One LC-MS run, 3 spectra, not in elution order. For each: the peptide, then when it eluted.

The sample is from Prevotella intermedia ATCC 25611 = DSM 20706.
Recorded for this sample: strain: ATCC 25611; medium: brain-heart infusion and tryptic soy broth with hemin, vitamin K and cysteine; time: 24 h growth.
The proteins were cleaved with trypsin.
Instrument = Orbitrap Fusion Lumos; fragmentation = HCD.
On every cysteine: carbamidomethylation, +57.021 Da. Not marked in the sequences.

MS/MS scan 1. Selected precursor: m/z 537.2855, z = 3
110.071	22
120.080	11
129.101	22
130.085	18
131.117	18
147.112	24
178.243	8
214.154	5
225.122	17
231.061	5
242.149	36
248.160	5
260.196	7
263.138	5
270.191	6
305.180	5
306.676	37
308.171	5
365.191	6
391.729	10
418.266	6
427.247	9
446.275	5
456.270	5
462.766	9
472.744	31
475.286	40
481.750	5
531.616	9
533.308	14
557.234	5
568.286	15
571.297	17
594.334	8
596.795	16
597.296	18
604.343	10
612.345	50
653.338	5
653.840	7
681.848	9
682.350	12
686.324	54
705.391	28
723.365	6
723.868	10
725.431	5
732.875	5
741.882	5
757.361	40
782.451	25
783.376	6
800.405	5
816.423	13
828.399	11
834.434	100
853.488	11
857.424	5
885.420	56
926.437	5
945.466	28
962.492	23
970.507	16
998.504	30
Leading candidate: RLWDDAAGIHGLGTK, almost certain, 99%
Fragment assignments:
110.071: imm. H
129.101: y1-H2O
130.085: y1-NH3
147.112: y1
231.061: DD internal
242.149: AGI internal
248.160: y2
270.191: b2
305.180: y3
306.676: y6^2
308.171: GIH internal
365.191: GIHG internal
391.729: y8^2
418.266: y4
427.247: y9^2
456.270: b3
462.766: y10^2
475.286: y5
568.286: b10^2
571.297: b4
594.334: y6-H2O
596.795: b11^2
597.296: b11^2+i
612.345: y6
653.338: b12^2
653.840: b12^2+i
681.848: b13^2
682.350: b13^2+i
686.324: b5
723.365: b14-H2O^2
723.868: b14-H2O^2+i
725.431: y7
757.361: b6
782.451: y8
800.405: a7
828.399: b7
853.488: y9
857.424: a8
885.420: b8
970.507: a9
998.504: b9
Elution time: 33.6 minutes

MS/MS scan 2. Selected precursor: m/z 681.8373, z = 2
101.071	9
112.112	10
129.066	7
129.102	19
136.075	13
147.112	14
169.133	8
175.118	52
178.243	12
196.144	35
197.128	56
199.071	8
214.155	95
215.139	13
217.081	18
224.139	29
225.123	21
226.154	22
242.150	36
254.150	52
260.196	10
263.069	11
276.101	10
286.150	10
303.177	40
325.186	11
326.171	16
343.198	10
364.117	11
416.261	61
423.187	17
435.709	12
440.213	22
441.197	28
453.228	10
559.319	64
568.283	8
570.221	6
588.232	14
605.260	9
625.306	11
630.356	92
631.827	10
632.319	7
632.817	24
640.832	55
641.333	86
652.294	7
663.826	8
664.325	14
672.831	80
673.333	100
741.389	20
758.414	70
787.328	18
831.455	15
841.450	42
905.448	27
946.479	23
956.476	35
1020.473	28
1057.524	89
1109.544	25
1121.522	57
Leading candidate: QLTDMQTELQR, almost certain, 99%
Fragment assignments:
101.071: a1
175.118: y1
197.128: LT-H2O internal
199.071: TD-H2O internal
214.155: a2
215.139: LT internal
217.081: TD internal
224.139: b2-H2O
225.123: b2-NH3
242.150: b2
286.150: y2-NH3
303.177: y2
325.186: b3-H2O
326.171: b3-NH3
343.198: b3
416.261: y3
440.213: b4-H2O
441.197: b4-NH3
453.228: y7^2
672.831: precursor-H2O^2
673.333: precursor-H2O^2+i
905.448: y7
1020.473: y8
1121.522: y9
Elution time: 28.8 minutes

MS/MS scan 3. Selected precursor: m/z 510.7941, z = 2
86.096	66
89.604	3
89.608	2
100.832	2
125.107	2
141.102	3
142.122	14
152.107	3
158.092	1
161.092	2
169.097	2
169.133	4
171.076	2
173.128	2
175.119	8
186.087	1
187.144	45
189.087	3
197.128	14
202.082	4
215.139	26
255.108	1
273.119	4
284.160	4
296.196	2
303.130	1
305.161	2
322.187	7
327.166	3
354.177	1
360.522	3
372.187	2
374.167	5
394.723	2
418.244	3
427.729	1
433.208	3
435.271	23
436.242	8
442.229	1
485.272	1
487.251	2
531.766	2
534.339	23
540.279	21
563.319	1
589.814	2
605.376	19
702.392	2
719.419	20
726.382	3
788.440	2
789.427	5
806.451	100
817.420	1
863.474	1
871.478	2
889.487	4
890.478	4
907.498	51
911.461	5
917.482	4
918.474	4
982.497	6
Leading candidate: ITSNAVLFR, almost certain, 99%
Fragment assignments:
86.096: imm. L/I
158.092: y1-NH3
161.092: TS-CO internal
171.076: TS-H2O internal
175.119: y1
186.087: NA internal
187.144: a2
189.087: TS internal
197.128: b2-H2O
202.082: SN internal
215.139: b2
255.108: SNA-H2O internal
273.119: SNA internal
284.160: b3-H2O
303.130: TSN internal
305.161: y2-NH3
322.187: y2
372.187: SNAV internal
374.167: TSNA internal
394.723: y7-H2O^2
418.244: y3-NH3
435.271: y3
487.251: b5
534.339: y4
605.376: y5
702.392: y6-NH3
719.419: y6
788.440: y7-H2O
789.427: y7-NH3
806.451: y7
889.487: y8-H2O
890.478: y8-NH3
907.498: y8
Elution time: 34.3 minutes